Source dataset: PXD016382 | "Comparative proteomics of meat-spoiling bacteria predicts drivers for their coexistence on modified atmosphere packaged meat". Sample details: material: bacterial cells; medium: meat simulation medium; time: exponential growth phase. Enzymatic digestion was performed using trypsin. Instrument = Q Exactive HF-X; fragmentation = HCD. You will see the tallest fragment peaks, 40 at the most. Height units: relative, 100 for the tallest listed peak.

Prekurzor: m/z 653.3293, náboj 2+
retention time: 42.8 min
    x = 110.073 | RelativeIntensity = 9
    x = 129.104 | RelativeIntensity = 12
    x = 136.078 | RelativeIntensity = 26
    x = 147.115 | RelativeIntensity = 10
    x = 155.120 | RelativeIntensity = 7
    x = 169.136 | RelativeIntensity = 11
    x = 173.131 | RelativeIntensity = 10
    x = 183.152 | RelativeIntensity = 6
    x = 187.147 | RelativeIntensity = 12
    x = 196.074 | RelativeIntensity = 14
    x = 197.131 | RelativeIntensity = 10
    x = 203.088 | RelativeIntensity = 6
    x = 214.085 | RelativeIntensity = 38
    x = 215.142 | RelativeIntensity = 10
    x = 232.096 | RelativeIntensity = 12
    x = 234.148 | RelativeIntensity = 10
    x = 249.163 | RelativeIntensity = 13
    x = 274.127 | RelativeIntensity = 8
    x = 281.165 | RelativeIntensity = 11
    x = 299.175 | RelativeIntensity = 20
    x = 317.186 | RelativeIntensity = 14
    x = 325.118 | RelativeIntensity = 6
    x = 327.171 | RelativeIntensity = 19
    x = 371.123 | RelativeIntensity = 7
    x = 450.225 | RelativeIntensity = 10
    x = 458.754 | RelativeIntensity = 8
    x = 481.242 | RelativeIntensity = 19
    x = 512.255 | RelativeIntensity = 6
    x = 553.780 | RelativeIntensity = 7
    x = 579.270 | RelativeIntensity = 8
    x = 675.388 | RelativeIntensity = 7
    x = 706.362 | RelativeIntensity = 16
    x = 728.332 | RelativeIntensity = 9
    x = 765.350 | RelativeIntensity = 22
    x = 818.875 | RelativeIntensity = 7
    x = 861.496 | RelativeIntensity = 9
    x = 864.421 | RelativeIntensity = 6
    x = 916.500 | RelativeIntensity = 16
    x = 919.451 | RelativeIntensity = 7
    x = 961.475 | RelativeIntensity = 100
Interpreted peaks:
147.115: y1 +K
234.148: y2 +S
450.225: y4 +TD
579.270: y5 +E
765.350: y6 +W
864.421: y7 +V
961.475: y8 +P
481.242: y8++
232.096: b3 +GSS
129.104: y1-H2O
214.085: b3-H2O
327.171: b4-H2O
169.136: int PV-CO
197.131: int PV
512.255: int PVWE
728.332: int PVWETD
Call: GSSIPVWETDSK
Confidence: 99%
Mods: none
Molecular formula: C57H88N14O21
Calculated mass: 1304.6248 Da
Mass error: +14.7 ppm
Share of listed intensity explained: 54%
Bond coverage: 8 of 11
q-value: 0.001
Protein: Lipoprotein (RAK27_09635, A0AAW9JQH6)
Residues: 269-280
Observed mass: 1304.644 Da
Residues whose order the peaks leave open: G1-S3, T9-D10